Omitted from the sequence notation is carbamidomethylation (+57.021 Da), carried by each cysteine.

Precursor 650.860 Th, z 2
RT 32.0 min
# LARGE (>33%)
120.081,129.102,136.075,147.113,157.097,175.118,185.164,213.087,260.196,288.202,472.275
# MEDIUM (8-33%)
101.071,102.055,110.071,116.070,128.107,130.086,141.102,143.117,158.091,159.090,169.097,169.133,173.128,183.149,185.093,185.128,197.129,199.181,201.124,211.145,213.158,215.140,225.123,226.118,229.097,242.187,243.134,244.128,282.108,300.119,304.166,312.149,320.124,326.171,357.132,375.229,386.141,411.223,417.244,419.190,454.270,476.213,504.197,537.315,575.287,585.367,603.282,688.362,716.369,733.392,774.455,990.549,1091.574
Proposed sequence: PSDGFVLIPDLK
Estimated probability: 99%
Competing matches: n/a
Mods: none
Bond coverage: 8 of 11
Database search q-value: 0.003
Organism: Mus musculus
Peptide ends: one end was not made by the enzyme
Identified fragments: 147.113: y1 +K | 260.196: y2 +L | 375.229: y3 +D | 472.275: y4 +P | 585.367: y5 +I | 185.093: b2 +PS | 300.119: b3 +D | 603.282: b6 +GFV | 716.369: b7 +L | 129.102: y1-H2O | 130.086: y1-NH3 | 242.187: y2-H2O | 454.270: y4-H2O | 282.108: b3-H2O | 157.097: a2 | 575.287: a6 | 304.166: internal GFV | 320.124: internal DGF | 326.171: internal IPD | 120.081: Imm-F

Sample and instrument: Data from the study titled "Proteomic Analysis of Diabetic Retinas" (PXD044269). This one is from Mus musculus. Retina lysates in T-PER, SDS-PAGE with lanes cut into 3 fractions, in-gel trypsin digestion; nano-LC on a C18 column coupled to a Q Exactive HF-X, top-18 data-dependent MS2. The sample: strain: C57BL/6J; material: retina; extract: global proteome (no glycan enrichment). Proteins were subjected to digestion with trypsin. Peptide fragmentation: HCD.